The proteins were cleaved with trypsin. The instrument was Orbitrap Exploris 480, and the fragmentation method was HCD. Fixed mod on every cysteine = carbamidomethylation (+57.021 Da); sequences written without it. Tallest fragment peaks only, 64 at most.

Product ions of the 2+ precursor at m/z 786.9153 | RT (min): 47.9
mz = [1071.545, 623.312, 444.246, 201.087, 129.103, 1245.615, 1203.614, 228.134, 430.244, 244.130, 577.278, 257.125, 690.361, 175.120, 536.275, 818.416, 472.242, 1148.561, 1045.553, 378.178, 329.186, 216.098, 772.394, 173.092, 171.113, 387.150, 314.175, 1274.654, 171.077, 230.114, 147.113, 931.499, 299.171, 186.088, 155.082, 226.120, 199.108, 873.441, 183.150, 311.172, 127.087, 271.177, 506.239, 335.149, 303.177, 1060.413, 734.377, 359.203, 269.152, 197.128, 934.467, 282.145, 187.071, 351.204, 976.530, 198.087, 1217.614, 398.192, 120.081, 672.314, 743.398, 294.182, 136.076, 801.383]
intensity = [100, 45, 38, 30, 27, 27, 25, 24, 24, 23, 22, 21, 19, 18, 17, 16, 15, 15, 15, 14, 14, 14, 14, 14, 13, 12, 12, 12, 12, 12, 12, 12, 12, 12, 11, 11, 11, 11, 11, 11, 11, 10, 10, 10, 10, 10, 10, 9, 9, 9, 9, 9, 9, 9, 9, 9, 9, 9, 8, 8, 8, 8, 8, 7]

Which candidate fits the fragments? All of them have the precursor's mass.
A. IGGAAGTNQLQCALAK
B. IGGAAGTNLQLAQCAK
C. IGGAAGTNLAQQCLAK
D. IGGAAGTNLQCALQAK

Option: B; peptide: IGGAAGTNLQLAQCAK. Per candidate, the matched b and y ions number 9 for A, 13 for B, 9 for C and 10 for D.

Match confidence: high
Peak labels:
147.11 → y1+ +K
378.18 → y3+ +CA
506.24 → y4+ +Q
577.28 → y5+ +A
690.36 → y6+ +L
818.42 → y7+ +Q
931.50 → y8+ +L
1045.55 → y9+ +N
1203.61 → y11+ +GT
1274.65 → y12+ +A
171.11 → b2+ +IG
228.13 → b3+ +G
299.17 → b4+ +A
129.10 → y1-H2O+
801.38 → y7-NH3+
271.18 → a4+
186.09 → internal GGA
230.11 → internal AGT
257.13 → internal GGAA